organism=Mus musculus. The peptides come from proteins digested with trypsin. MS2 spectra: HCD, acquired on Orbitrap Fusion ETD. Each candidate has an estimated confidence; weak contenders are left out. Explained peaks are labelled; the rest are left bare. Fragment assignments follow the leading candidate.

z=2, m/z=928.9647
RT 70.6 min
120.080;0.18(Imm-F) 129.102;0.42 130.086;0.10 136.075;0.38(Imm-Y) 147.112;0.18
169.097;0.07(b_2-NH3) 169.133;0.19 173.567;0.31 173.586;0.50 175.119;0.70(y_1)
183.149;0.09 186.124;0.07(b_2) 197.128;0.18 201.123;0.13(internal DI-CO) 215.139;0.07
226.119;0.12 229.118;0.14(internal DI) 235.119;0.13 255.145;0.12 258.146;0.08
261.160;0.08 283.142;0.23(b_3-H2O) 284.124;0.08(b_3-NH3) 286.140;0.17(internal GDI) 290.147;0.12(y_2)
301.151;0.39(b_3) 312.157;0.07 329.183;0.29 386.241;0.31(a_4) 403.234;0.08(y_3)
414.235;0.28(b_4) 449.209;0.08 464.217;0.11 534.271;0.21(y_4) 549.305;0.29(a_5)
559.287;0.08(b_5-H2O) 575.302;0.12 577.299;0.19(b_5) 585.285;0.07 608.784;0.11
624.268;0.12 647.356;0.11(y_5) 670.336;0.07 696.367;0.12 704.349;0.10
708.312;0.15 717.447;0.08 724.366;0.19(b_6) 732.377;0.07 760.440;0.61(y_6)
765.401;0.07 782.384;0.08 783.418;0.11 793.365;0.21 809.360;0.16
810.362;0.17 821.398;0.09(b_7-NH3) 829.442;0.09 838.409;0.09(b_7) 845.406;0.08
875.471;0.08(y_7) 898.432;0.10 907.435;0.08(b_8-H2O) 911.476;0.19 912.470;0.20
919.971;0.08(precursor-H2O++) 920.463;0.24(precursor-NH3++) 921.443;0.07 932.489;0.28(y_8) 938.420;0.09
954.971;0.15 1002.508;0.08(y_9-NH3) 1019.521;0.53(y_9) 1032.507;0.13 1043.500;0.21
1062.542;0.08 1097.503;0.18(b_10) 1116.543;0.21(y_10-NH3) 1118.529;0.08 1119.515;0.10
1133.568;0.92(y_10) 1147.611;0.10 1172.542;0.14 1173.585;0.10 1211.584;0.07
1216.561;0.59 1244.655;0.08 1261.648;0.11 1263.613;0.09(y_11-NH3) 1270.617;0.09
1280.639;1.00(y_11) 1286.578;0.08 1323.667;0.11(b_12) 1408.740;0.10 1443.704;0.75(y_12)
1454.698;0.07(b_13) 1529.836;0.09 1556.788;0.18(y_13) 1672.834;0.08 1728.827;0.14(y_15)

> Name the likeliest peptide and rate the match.
KGDIYFNSGDLLMIDR
Confidence: 99%

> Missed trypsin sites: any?
It contains 1, located after K1.

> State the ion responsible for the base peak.
What appears at m/z 1280.639 is y_11, namely the last 11 residues (FNSGDLLMIDR), charge 1+.

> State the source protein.
Long-chain fatty acid transport protein 2 (Slc27a2, O35488), residues 456 to 471.